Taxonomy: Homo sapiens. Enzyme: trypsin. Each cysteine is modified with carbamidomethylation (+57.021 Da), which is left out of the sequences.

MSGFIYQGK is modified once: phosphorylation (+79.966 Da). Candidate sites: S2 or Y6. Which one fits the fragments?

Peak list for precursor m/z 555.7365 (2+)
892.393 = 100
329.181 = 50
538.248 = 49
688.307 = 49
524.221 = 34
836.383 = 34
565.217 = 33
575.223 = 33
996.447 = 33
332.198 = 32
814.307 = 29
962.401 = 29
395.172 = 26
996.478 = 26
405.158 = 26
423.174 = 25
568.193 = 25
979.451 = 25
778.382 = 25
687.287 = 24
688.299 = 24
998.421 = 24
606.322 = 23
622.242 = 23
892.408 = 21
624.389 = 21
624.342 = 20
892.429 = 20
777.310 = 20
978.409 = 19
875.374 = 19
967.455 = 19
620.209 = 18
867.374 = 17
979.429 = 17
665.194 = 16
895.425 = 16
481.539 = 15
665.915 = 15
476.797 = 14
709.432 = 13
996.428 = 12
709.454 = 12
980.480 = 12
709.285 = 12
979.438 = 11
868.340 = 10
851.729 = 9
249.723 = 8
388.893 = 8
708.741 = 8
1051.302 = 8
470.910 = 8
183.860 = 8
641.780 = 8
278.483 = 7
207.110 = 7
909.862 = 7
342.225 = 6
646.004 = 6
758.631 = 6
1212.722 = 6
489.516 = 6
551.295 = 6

With the modification at Y6, the peptide reads MSGFIY[Phospho]QGK. y(4)+ at 575.223, y(5)+ at 688.307 and y(7)+ at 892.393: consistent with Y6, not with S2.

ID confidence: 99%
Annotation: {"332.198": "y(3)+", "395.172": "a(4)+", "405.158": "b(4)-H2O+", "423.174": "b(4)+", "575.223": "y(4)+", "688.307": "y(5)+", "875.374": "y(7)-NH3+", "892.393": "y(7)+", "962.401": "y(8)-NH3+", "979.429": "y(8)+"}